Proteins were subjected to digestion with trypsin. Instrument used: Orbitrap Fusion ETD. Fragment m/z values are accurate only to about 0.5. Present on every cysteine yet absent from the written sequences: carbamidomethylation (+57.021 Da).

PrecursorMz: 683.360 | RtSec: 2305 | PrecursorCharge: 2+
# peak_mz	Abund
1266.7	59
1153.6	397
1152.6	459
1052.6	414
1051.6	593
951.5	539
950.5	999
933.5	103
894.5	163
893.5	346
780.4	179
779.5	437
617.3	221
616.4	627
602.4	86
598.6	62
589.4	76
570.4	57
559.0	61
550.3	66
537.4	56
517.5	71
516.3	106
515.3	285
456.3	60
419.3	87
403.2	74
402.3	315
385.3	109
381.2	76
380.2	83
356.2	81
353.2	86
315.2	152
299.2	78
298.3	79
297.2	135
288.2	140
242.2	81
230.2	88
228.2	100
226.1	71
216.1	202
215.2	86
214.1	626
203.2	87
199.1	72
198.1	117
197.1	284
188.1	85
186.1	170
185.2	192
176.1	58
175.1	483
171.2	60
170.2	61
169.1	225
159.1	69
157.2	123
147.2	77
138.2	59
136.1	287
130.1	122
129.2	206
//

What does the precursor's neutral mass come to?
The m/z less the proton mass (1.00728), all multiplied by 2, is 1364.705 Da.

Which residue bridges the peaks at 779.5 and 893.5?
Delta = 114.0; match: asparagine (N) (residue mass 114.0).

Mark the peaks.
175.1 = y1 +R, 288.2 = y2 +L, 402.3 = y3 +N, 515.3 = y4 +I, 616.4 = y5 +T, 779.5 = y6 +Y, 893.5 = y7 +N, 950.5 = y8 +G, 1051.6 = y9 +T, 1152.6 = y10 +T, 1266.7 = y11 +N, 214.1 = b2 +VN, 315.2 = b3 +T, 157.2 = y1-H2O, 933.5 = y8-NH3, 197.1 = b2-NH3, 297.2 = b3-H2O, 456.3 = b5-NH3, 570.4 = b6-NH3, 136.1 = immonium Y, 403.2 = y3 M+1, 516.3 = y4 M+1, 617.3 = y5 M+1, 780.4 = y6 M+1, 894.5 = y7 M+1, 951.5 = y8 M+1, 1052.6 = y9 M+1, 1153.6 = y10 M+1

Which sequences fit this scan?
VNTTGNYTINLR
Match probability: 99%